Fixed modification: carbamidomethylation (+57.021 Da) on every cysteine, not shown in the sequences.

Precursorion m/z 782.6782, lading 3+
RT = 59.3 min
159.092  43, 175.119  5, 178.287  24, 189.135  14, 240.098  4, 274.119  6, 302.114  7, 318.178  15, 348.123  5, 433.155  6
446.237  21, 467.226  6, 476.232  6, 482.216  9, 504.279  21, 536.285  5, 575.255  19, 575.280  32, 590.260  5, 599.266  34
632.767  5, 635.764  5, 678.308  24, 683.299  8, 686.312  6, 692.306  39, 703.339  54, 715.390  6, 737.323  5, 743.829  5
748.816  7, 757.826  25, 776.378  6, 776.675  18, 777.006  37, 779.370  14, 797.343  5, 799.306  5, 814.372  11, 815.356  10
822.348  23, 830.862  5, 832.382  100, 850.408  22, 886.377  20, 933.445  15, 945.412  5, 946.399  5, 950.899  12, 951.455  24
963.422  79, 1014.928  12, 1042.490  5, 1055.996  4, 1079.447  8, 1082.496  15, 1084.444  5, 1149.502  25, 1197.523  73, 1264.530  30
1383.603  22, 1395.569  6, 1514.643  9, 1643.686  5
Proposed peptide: IGEVHDGAATMDWMEQEQE(+14.02)R
Chance of being right: 75%
Alternative assignments: IGEVHDGAATMDWMEQEQER(+14.02) (confidence 15%)
The fragments leave the site open.
Measured neutral mass: 2345.013 Da
Interpreted peaks (best match):
159.092  43 [imm(W)], 175.119  5 [y1], 178.287  24 [unknown], 189.135  14 [unknown], 240.098  4 [unknown], 274.119  6 [DW-CO internal], 302.114  7 [DW internal], 318.178  15 [y2], 348.123  5 [TMD internal], 433.155  6 [MDW internal]
446.237  21 [y3], 467.226  6 [b10-H2O^2+], 476.232  6 [b10^2+], 482.216  9 [y7^2+], 504.279  21 [unknown], 536.285  5 [b5], 575.255  19 [y8^2+], 575.280  32 [y4], 590.260  5 [b12-H2O^2+], 599.266  34 [b12^2+]
632.767  5 [y9^2+], 635.764  5 [unknown], 678.308  24 [unknown], 683.299  8 [b13-H2O^2+], 686.312  6 [y5-NH3], 692.306  39 [b13^2+], 703.339  54 [y5], 715.390  6 [unknown], 737.323  5 [unknown], 743.829  5 [unknown]
748.816  7 [y11^2+], 757.826  25 [b14^2+], 776.378  6 [unknown], 776.675  18 [precursor-H2O^3+], 777.006  37 [precursor-NH3^3+], 779.370  14 [b8], 797.343  5 [unknown], 799.306  5 [unknown], 814.372  11 [y6-H2O], 815.356  10 [y6-NH3]
822.348  23 [b15^2+], 830.862  5 [unknown], 832.382  100 [y6], 850.408  22 [b9], 886.377  20 [b16^2+], 933.445  15 [b10-H2O], 945.412  5 [y7-H2O], 946.399  5 [y7-NH3], 950.899  12 [b17^2+], 951.455  24 [b10]
963.422  79 [y7], 1014.928  12 [b18^2+], 1042.490  5 [unknown], 1055.996  4 [unknown], 1079.447  8 [y18-H2O^2+], 1082.496  15 [b11], 1084.444  5 [unknown], 1149.502  25 [y8], 1197.523  73 [b12], 1264.530  30 [y9]
1383.603  22 [b13], 1395.569  6 [y10], 1514.643  9 [b14], 1643.686  5 [b15]

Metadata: The origin of the sample is Escherichia coli. Recorded for this sample: fraction: peptide SEC fraction 9. Proteins were cut into peptides with trypsin. MS2 spectra: HCD, acquired on Orbitrap Fusion Lumos.